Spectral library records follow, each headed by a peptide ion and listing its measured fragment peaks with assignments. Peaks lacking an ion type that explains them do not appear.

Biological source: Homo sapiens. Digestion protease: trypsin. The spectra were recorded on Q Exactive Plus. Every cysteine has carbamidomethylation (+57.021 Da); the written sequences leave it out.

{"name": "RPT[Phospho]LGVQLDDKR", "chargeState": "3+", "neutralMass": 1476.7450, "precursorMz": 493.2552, "mzs": [175.12, 254.16, 303.21, 337.20, 507.30, 533.27, 605.28, 646.35, 704.35, 757.38, 774.40], "intensities": [0.78, 0.59, 1.00, 0.15, 0.28, 0.26, 0.35, 0.34, 0.19, 0.29, 0.28], "annotation": ["y1", "b2", "y2", "b3-H3PO4", "b5-H3PO4", "y4", "b5", "y5", "b6", "y6-NH3", "y6"]}
Probability correct: 0.99

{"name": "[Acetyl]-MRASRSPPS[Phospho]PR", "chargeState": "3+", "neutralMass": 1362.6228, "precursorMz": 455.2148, "mzs": [175.12, 268.15, 268.61, 272.17, 317.14, 341.19, 357.17, 362.11, 438.25, 439.17, 535.30, 536.22, 633.28], "intensities": [0.16, 0.06, 0.09, 0.83, 1.00, 0.37, 0.23, 0.20, 0.79, 0.18, 0.86, 0.12, 0.40], "annotation": ["y1", "y5-H3PO4^2+", "y4^2+", "y2", "y5^2+", "y3-H3PO4", "b6-H2O^2+", "internal-PPS[Phospho]", "y4-H3PO4", "y3", "y5-H3PO4", "y4", "y5"]}
Probability correct: 0.98

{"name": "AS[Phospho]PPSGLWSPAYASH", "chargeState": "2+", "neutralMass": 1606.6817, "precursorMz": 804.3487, "mzs": [156.08, 159.09, 167.08, 185.09, 225.10, 238.12, 243.11, 314.14, 332.16, 336.09, 355.20, 403.19, 422.20, 452.25, 477.21, 479.22, 490.23, 592.31, 645.30, 676.32, 685.33, 732.33, 755.36, 778.38, 865.42, 918.41, 1088.51, 1175.54, 1254.58, 1272.60], "intensities": [0.52, 0.02, 1.00, 0.02, 0.15, 0.21, 0.37, 0.20, 0.05, 0.05, 0.07, 0.07, 0.07, 0.06, 0.14, 0.07, 0.11, 0.27, 0.62, 0.12, 0.56, 0.43, 0.21, 0.17, 0.14, 0.39, 0.14, 0.18, 0.12, 0.97], "annotation": ["y1", "W immonium", "internal-PS-H2O", "internal-PS", "y2-H2O", "b3-H3PO4", "y2", "y3", "internal-PAY", "b3", "internal-PSGL", "internal-PAYA", "b5-H3PO4", "internal-PPSGL", "y4", "b6-H3PO4", "internal-PAYAS", "b7-H3PO4", "y6", "y13-H2O^2+", "y13^2+", "y7", "p-H3PO4^2+", "b8-H3PO4", "b9-H3PO4", "y8", "y10", "y11", "y12-H2O", "y12"]}
Probability correct: 0.99

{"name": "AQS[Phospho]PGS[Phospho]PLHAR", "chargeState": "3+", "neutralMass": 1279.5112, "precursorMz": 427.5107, "mzs": [175.12, 183.08, 192.11, 200.10, 246.16, 331.69, 360.20, 383.21, 408.73, 496.30, 593.35, 662.37], "intensities": [0.51, 0.37, 0.15, 0.10, 0.32, 1.00, 0.38, 0.54, 0.12, 0.14, 0.35, 0.17], "annotation": ["y1", "b2-NH3", "y3^2+", "b2", "y2", "y6-H3PO4^2+", "y7-H3PO4^2+", "y3", "y8-H3PO4^2+", "y4", "y5", "y6-H3PO4"]}
Probability correct: 0.99

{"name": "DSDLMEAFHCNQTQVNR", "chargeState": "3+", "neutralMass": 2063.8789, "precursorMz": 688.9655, "mzs": [120.08, 185.05, 203.07, 261.09, 289.16, 300.08, 318.09, 332.13, 356.17, 388.23, 570.25, 578.76, 617.34, 743.33, 752.34, 817.86, 859.44, 874.40, 1019.47, 1156.52], "intensities": [0.04, 0.31, 0.27, 0.08, 0.08, 0.47, 0.57, 0.08, 0.05, 0.10, 0.10, 0.55, 0.25, 0.21, 0.27, 0.50, 0.28, 0.15, 1.00, 0.51], "annotation": ["F immonium", "b2-H2O", "b2", "internal-ME", "y2", "b3-H2O", "b3", "internal-MEA", "internal-AFH", "y3", "y9-NH3^2+", "y9^2+", "y5", "y12-H2O^2+", "y12^2+", "y13^2+", "y7", "y14^2+", "y8", "y9"]}
Probability correct: 0.99